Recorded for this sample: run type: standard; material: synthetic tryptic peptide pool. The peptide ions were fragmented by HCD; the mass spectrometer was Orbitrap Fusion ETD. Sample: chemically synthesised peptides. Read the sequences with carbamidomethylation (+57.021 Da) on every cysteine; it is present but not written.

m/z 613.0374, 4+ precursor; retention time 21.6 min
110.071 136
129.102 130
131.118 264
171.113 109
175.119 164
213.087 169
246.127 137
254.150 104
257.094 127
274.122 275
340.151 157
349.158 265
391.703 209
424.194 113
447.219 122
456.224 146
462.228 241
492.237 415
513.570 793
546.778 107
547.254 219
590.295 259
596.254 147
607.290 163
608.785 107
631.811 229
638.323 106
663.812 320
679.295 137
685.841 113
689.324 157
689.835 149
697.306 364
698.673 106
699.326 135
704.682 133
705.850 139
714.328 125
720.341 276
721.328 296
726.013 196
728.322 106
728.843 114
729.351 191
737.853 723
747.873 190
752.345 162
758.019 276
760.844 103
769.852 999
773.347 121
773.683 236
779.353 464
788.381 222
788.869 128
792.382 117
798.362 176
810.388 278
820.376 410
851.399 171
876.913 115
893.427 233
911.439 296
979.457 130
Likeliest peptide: LCANHTITPDM(+15.99)SLQNM(+15.99)KGTER
How sure: firm
Modifications: oxidation on M11 and oxidation on M16; Formula: C98H165N31O36S3; Monoisotopic mass: 2448.1196 Da; Error: +0.4 ppm; Explained intensity: 72%; Cleavages seen: 14 of 20; Order not fixed by the main ion series: A3-H5, N15-K17, G18-E20
Ions assigned:
Imm-H: 110.071
y_1: 175.119
internal PD: 213.087
a_2: 246.127
b_2: 274.122
b_6-H2O 2+: 340.151
b_6 2+: 349.158
internal ANHT: 424.194
b_8-H2O 2+: 447.219
b_8 2+: 456.224
y_4: 462.228
y_13 3+: 513.570
y_9 2+: 546.778
y_14 3+: 547.254
y_10 2+: 590.295
b_5: 596.254
precursor-NH3 4+: 608.785
y_11-CH4SO 2+: 631.811
y_11 2+: 663.812
b_12 2+: 679.295
y_12-CH4SO 2+: 689.324
y_12-CH4SO 2+ isotope: 689.835
b_6: 697.306
y_6-NH3: 720.341
y_12 2+: 721.328
y_19 3+: 726.013
y_13-CH4SO 2+: 737.853
y_13-H2O 2+: 760.844
y_13 2+: 769.852
y_20 3+: 779.353
y_14-CH4SO 2+: 788.381
y_14-CH4SO 2+ isotope: 788.869
b_7-H2O: 792.382
b_7: 810.388
y_14 2+: 820.376
y_7: 851.399
y_15 2+: 876.913
b_8-H2O: 893.427
b_8: 911.439
y_8: 979.457